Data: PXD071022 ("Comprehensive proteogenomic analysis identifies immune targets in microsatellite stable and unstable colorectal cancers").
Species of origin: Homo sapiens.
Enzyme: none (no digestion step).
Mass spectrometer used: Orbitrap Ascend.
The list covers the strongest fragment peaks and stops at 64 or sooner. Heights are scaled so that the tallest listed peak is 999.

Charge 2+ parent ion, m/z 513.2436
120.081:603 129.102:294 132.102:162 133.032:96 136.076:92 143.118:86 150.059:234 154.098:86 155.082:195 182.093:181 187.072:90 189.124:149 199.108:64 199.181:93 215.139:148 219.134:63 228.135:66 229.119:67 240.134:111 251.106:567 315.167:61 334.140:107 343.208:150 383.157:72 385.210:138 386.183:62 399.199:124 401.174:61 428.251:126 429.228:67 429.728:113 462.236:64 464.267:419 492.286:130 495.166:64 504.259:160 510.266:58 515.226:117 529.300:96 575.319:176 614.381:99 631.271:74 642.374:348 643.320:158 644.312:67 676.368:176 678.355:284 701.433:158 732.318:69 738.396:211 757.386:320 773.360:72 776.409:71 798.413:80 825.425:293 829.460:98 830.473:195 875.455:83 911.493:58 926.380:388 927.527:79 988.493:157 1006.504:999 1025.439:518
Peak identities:
315.167,b3
428.251,b4
644.312,b6
773.360,b7
120.081,imm F
Plausible peptides:
1) KADLESESF (55%)